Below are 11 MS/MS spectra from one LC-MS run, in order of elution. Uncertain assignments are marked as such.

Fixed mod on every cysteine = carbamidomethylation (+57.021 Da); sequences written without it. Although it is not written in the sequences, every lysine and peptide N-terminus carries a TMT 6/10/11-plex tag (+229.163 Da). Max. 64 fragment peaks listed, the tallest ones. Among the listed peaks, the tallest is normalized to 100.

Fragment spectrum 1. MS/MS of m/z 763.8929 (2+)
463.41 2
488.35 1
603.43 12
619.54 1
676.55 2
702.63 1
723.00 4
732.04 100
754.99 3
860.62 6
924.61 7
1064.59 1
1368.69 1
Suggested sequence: EEN[Deamidated]GTM[Oxidation]GVSK
How sure: 0.85
Modifications: deamidation on N3 and oxidation on M6
Elemental formula: C57[13C]8H109N13[15N]2O24S
Intensity explained: 20%
Neutral mass: 1525.771 Da
Order not fixed by the main ion series: E1-E2, G4-M6, G7-V8, S9-K10
Marked peaks: y2 (463.41) | b2 (488.35) | b3 (603.43) | y4 (619.54) | precursor-H2O 2+ (754.99) | y7 (924.61) | b8 (1064.59)

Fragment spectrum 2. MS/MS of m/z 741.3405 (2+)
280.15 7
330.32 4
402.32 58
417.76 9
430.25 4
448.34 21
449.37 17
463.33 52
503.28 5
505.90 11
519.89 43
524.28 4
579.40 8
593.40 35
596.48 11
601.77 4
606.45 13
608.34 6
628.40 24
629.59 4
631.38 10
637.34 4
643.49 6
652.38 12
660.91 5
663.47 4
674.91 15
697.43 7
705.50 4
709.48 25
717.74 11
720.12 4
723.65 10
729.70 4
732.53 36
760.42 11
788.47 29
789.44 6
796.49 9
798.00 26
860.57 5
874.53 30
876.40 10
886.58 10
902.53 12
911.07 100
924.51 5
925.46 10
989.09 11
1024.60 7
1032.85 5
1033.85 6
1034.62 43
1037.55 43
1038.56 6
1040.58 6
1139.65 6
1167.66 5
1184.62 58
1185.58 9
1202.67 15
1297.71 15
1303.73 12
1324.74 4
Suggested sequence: TFQGPNCPATC
How sure: 0.99
Modifications: only the fixed ones
Elemental formula: C59[13C]4H97N16[15N]O20S2
Intensity explained: 28%
Neutral mass: 1480.666 Da
Order not fixed by the main ion series: T1-Q3, P8-A9
Marked peaks: y2 (280.15) | y4-H2O (430.25) | y4 (448.34) | b3 (606.45) | y5 (608.34) | b4 (663.47) | precursor-H2O 2+ (732.53) | b5 (760.42) | b6 (874.53) | y8 (876.40) | b7 (1034.62) | b9-H2O (1184.62) | b9-H2O 13C (1185.58) | b9 (1202.67) | b10 (1303.73)

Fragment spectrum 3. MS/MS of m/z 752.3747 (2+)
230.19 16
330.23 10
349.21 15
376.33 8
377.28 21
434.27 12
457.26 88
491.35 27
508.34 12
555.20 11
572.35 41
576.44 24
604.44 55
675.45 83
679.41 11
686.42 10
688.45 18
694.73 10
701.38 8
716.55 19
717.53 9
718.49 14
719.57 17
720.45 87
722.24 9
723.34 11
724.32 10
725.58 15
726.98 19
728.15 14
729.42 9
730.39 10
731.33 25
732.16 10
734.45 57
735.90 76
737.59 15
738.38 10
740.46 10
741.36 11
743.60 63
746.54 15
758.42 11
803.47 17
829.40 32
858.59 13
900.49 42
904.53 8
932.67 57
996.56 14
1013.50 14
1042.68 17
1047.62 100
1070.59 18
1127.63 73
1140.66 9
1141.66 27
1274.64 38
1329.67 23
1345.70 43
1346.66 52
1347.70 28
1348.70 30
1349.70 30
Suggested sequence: FGGLAAGEDN[Ammonia-loss]GQR
How sure: 0.55
Runners-up: FGGLAAGEDNGQ[Ammonia-loss]R, 0.15
Too few site-determining ions to place the modification firmly.
Neutral mass: 1502.735 Da
Marked peaks for the leading candidate: a1 (349.21) | b1 (377.28) | b2 (434.27) | y4 (457.26) | b3 (491.35) | y5 (572.35) | a4 (576.44) | b4 (604.44) | b5 (675.45) | y6 (701.38) | a6 (718.49) | y7-NH3 (741.36) | precursor-H2O 2+ (743.60) | b6 (746.54) | y7 (758.42) | b7 (803.47) | y8 (829.40) | y9 (900.49) | a8 (904.53) | b8 (932.67) | y10 (1013.50) | b9 (1047.62) | y11 (1070.59) | y12 (1127.63) | b12 (1329.67)

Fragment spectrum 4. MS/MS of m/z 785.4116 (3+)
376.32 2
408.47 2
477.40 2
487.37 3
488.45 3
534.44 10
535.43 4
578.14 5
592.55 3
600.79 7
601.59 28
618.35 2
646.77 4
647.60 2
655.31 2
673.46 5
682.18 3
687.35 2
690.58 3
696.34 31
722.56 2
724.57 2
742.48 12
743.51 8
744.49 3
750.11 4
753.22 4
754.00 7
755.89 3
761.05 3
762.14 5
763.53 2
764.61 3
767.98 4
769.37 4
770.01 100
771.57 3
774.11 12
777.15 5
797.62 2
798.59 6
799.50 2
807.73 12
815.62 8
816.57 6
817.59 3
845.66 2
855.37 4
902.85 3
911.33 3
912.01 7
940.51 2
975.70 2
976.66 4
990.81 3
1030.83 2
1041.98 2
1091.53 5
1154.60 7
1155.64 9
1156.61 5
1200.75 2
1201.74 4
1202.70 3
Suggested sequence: GAEPSAPGGGGSPGACPALGTK
How sure: 0.90
Modifications: only the fixed ones
Elemental formula: C94[13C]8H166N26[15N]2O33S
Intensity explained: 37%
Neutral mass: 2353.213 Da
Order not fixed by the main ion series: G1-E3, P4-A6, P7-S12, P13-A15, P17-L19
Marked peaks: y1 (376.32) | y2 (477.40) | b3 (487.37) | y3 (534.44) | y3 13C (535.43) | b6 (742.48) | b16 2+ (770.01) | y6-H2O (797.62) | y6 (815.62) | y7 (975.70) | b12 (1154.60) | y10 (1200.75)

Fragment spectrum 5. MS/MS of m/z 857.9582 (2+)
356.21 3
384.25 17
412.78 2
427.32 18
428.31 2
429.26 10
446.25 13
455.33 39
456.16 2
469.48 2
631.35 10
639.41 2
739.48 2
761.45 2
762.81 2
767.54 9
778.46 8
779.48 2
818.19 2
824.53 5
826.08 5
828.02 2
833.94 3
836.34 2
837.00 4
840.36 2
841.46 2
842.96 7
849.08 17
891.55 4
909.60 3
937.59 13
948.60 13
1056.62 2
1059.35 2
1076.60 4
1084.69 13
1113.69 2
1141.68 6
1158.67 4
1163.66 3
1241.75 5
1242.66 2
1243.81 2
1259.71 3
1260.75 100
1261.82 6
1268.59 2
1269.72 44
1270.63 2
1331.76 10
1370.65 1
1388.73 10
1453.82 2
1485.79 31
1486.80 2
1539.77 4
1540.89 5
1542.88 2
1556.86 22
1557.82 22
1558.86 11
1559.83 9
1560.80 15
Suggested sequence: PGAPSQGLFGQPSSR
How sure: 0.99
Modifications: only the fixed ones
Elemental formula: C72[13C]4H120N21[15N]O23
Intensity explained: 69%
Neutral mass: 1713.902 Da
Order not fixed by the main ion series: P12-S13
Marked peaks: a2 (356.21) | b2 (384.25) | a3 (427.32) | y4-NH3 (429.26) | y4 (446.25) | b3 (455.33) | b3 13C (456.16) | y6 (631.35) | b5 (639.41) | y7-NH3 (761.45) | b6 (767.54) | y7 (778.46) | y7 13C (779.48) | b7 (824.53) | precursor-H2O 2+ (849.08) | y8 (891.55) | a8 (909.60) | b8 (937.59) | y9 (948.60) | y10 (1076.60) | b9 (1084.69) | b10 (1141.68) | y11 (1163.66) | a11 (1241.75) | y12 (1260.75) | y12 13C (1261.82) | b11 (1269.72) | b11 13C (1270.63) | y13 (1331.76) | y14 (1388.73) | b13 (1453.82) | b14 (1540.89)

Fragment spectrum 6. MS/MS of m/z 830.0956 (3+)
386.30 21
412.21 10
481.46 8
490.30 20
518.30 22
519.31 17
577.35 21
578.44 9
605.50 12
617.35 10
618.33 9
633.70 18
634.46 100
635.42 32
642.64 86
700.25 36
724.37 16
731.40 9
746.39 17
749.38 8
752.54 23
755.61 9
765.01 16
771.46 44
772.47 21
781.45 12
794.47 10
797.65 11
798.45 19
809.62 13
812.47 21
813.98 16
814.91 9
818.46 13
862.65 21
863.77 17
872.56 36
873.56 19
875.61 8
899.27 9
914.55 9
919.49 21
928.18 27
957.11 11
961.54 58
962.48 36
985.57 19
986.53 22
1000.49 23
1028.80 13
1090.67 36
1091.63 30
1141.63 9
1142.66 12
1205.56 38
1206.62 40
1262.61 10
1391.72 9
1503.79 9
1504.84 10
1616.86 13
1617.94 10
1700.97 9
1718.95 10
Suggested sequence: AQCCLVEN[Deamidated]GQILTHGSGGK
How sure: 0.98
Modifications: deamidation on N8
Elemental formula: C98[13C]8H176N28[15N]2O34S2
Intensity explained: 64%
Neutral mass: 2487.265 Da
Order not fixed by the main ion series: A1-C4, Q10-I11, G18-K19
Marked peaks: y6 2+ (386.30) | b2-NH3 (412.21) | b6 2+ (481.46) | y3 (490.30) | y4 (577.35) | y4 13C (578.44) | y5 (634.46) | y5 13C (635.42) | y11 2+ (642.64) | y12 2+ (700.25) | b4-H2O (731.40) | b4 (749.38) | b11 2+ (752.54) | y13-H2O 2+ (755.61) | y6 (771.46) | y6 13C (772.47) | y14 2+ (813.98) | y7 (872.56) | y7 13C (873.56) | b14 2+ (928.18) | b6 (961.54) | b6 13C (962.48) | y8 (985.57) | b17 2+ (1028.80) | b7 (1090.67) | b7 13C (1091.63) | b8 (1205.56) | b9 (1262.61) | b11 (1503.79) | b11 13C (1504.84) | b12 (1616.86) | b12 13C (1617.94)

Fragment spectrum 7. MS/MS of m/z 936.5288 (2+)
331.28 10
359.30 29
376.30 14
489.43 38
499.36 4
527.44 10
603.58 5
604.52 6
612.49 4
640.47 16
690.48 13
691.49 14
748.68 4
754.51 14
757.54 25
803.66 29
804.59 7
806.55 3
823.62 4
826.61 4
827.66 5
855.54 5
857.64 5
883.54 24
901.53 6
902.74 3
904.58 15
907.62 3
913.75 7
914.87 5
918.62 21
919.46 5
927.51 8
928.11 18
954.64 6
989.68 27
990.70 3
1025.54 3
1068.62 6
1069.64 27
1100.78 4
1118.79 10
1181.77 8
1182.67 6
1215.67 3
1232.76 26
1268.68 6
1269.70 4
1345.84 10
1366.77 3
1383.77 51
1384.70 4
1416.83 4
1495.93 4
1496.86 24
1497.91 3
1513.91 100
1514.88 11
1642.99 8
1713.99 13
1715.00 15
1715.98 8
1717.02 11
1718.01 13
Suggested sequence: EPALNEANLSN[Deamidated]LK
How sure: 0.95
Modifications: deamidation on N11
Elemental formula: C76[13C]8H140N18[15N]2O27
Intensity explained: 73%
Neutral mass: 1871.043 Da
Order not fixed by the main ion series: none
Marked peaks: a1 (331.28) | b1 (359.30) | y1 (376.30) | y2 (489.43) | a3 (499.36) | b3 (527.44) | y3 (604.52) | a4 (612.49) | b4 (640.47) | y4 (691.49) | b5 (754.51) | y12 2+ (757.54) | y5 (804.59) | a6 (855.54) | b6 (883.54) | y6-NH3 (901.53) | y6 (918.62) | y6 13C (919.46) | precursor-H2O 2+ (927.51) | b7 (954.64) | y7 (989.68) | y7 13C (990.70) | b8 (1068.62) | y8-H2O (1100.78) | y8 (1118.79) | b9 (1181.77) | b9 13C (1182.67) | y9-NH3 (1215.67) | y9 (1232.76) | b10 (1268.68) | b10 13C (1269.70) | y10 (1345.84) | b11-NH3 (1366.77) | b11 (1383.77) | b11 13C (1384.70) | y11 (1416.83) | y12-H2O (1495.93) | b12 (1496.86) | b12 13C (1497.91) | y12 (1513.91) | y12 13C (1514.88)

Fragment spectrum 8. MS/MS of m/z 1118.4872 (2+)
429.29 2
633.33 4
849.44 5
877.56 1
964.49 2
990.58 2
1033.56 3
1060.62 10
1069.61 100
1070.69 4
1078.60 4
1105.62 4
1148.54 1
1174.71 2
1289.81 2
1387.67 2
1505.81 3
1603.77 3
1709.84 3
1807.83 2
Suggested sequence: AQPFGFIDS[Phospho]DTDAEEER
How sure: 0.90
Modifications: phosphorylation on S9
Elemental formula: C90[13C]4H140N22[15N]O38P
Intensity explained: 89%
Neutral mass: 2234.960 Da
Order not fixed by the main ion series: A1-Q2, P3-F6, T11-D12, A13-R17
Marked peaks: b2 (429.29) | y5 (633.33) | y7 (849.44) | b6 (877.56) | y8 (964.49) | b7 (990.58) | y9-H3PO4 (1033.56) | precursor-H3PO4 2+ (1069.61) | b8 (1105.62) | y10-H3PO4 (1148.54) | b9-H3PO4 (1174.71) | b10-H3PO4 (1289.81) | b10 (1387.67) | b12-H3PO4 (1505.81) | b12 (1603.77) | y15-H3PO4 (1709.84) | y15 (1807.83)

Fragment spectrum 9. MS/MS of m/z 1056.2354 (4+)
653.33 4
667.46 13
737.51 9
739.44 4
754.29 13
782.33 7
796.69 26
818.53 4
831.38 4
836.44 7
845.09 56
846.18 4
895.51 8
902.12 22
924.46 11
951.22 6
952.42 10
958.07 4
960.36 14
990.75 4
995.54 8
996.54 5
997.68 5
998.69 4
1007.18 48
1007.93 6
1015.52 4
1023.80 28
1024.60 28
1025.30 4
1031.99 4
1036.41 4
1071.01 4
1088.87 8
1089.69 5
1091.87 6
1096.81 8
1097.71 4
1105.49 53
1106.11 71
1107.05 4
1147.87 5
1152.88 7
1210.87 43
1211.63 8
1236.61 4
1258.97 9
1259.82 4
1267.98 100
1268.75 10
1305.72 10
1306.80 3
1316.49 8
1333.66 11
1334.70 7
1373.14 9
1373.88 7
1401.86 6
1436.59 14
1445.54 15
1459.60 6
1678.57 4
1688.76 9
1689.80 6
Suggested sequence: unknown
Neutral mass: 4220.912 Da

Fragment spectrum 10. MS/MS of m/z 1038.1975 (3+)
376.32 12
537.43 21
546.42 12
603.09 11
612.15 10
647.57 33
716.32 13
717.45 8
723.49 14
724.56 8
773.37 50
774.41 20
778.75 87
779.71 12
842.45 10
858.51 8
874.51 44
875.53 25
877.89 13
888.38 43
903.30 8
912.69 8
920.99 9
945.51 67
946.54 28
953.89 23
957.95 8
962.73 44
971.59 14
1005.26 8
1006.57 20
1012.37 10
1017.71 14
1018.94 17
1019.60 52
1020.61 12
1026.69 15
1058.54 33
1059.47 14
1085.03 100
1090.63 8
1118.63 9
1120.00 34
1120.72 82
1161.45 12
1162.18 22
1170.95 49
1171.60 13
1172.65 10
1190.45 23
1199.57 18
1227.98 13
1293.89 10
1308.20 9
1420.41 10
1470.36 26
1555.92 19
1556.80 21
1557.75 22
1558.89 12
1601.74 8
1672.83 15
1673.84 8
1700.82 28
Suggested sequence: AIHTAPVATMAFDPTSTLLATGGCD[Dehydrated]GAVR
How sure: 0.75
Runners-up: AIHTAPVATMAFDPTSTLLAT[Dehydrated]GGCDGAVR, 0.05
Too few site-determining ions to place the modification firmly.
Neutral mass: 3111.571 Da
Marked peaks for the leading candidate: b9 2+ (546.42) | b10 2+ (612.15) | b11 2+ (647.57) | y7 (716.32) | y7 13C (717.45) | b5 (723.49) | b5 13C (724.56) | y8 (773.37) | y8 13C (774.41) | y9 (874.51) | y9 13C (875.53) | b15 2+ (877.89) | b16 2+ (920.99) | y10 (945.51) | y10 13C (946.54) | b17-H2O 2+ (962.73) | b17 2+ (971.59) | y11 (1058.54) | y11 13C (1059.47) | b19 2+ (1085.03) | b20 2+ (1120.00) | b21 2+ (1170.95) | y12 (1171.60) | y12 13C (1172.65) | b22 2+ (1199.57) | b23 2+ (1227.98) | b11 (1293.89) | b27 2+ (1420.41) | b13 (1555.92) | b13 13C (1556.80) | y16 (1557.75) | y16 13C (1558.89) | y17 (1672.83) | y17 13C (1673.84)

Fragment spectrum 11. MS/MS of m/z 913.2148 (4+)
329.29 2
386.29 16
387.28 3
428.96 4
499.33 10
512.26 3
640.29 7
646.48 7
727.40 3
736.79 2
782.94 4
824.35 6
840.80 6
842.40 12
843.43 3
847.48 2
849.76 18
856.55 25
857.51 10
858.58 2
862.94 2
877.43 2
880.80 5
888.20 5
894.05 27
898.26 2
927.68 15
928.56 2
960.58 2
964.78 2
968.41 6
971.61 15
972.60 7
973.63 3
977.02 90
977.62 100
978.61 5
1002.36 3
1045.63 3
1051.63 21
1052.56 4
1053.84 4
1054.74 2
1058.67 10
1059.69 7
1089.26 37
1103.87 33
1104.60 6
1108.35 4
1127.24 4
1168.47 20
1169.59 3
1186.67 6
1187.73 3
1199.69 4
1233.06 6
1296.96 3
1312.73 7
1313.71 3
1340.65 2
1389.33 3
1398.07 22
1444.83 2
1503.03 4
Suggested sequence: LLTTSTEQHPNLCEVPGVEEQSDPLFIGGPR
How sure: 0.99
Modifications: only the fixed ones
Elemental formula: C156[13C]4H254N41[15N]O53S
Intensity explained: 50%
Neutral mass: 3648.830 Da
Order not fixed by the main ion series: L1-E14, P16-V18, P24-L25, G29-R31
Marked peaks: y3 (329.29) | y4 (386.29) | y4 13C (387.28) | y8 2+ (428.96) | y5 (499.33) | y6 (646.48) | y16 2+ (849.76) | y8 (856.55) | y8 13C (857.51) | b14 2+ (927.68) | y9 (971.61) | y9 13C (972.60) | b15 2+ (977.02) | y10 (1058.67) | y10 13C (1059.69) | b18 2+ (1103.87) | b19 2+ (1168.47) | y11 (1186.67) | y11 13C (1187.73) | b21 2+ (1296.96) | b23 2+ (1398.07) | y13 (1444.83) | b25 2+ (1503.03)

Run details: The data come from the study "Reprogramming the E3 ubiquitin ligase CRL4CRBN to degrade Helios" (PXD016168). Biological source: Homo sapiens. Sample conditions: run type: fraction series; strain: Jurkat; material: cells; health: T-cell acute lymphoblastic leukemia cell line; time: 4 hours; tmt channels: vehicle (DMSO) x3, ALV1 1 µM, ALV2 1 µM; fraction: 16. Protease for the digest: trypsin. The spectra come from Orbitrap Fusion Lumos, and fragmentation was by CID. Fragments were measured at unit resolution, so match them within 0.5 m/z.